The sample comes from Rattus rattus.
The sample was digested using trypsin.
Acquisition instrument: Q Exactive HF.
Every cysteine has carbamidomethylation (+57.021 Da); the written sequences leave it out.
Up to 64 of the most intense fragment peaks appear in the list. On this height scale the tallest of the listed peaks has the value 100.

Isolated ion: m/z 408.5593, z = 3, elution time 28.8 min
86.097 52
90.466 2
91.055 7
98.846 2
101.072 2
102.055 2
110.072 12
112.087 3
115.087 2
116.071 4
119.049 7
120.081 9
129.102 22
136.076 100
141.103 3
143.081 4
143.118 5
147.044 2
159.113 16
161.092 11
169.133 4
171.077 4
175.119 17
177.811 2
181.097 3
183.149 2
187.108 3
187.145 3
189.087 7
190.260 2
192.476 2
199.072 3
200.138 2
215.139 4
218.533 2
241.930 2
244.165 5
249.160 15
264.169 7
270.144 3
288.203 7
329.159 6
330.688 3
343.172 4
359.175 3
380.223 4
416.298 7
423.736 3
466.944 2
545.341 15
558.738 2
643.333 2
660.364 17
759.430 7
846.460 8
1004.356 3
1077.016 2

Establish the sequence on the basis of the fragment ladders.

Taking the precursor at m/z 408.5593 with its charge of 3+, we get a neutral mass of 1222.656 Da.

With water plus a proton (19.018) as the starting point, the y ladder from the C-terminus reads:
y1 175.119: +156.101 = R
y2 288.203: +113.084 = L/I
y3 416.298: +128.095 = K
y4 545.341: +129.043 = E
y5 660.364: +115.023 = D
y6 759.430: +99.066 = V
y7 846.460: +87.030 = S
What remains between the final y ion and the whole peptide (MH+)? 377.20 = a gap that this step does not resolve

The steps fix (377.20 Da)SVDEKLR, where a mass stands for residues that they leave open. L = Leu or Ile.

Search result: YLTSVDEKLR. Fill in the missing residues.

YLT accounts for the 377.20 gap (calc. 377.195).
Peptide mass: 1222.656 Da (calculated).

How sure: near certain
Marked peaks: imm. L/I = 86.097, imm. E = 102.055, imm. R-NH3 = 112.087, imm. Y = 136.076, SV-CO internal = 159.113, TS-CO internal = 161.092, TS-H2O internal = 171.077, y1 = 175.119, SV internal = 187.108, LT-CO internal = 187.145, TS internal = 189.087, y3-NH3 2+ = 200.138, LT internal = 215.139, a2 = 249.160, y4-H2O 2+ = 264.169, y2 = 288.203, y5 2+ = 330.688, y6 2+ = 380.223, y3 = 416.298, y7 2+ = 423.736, y4 = 545.341, y5-NH3 = 643.333, y5 = 660.364, y6 = 759.430, y7 = 846.460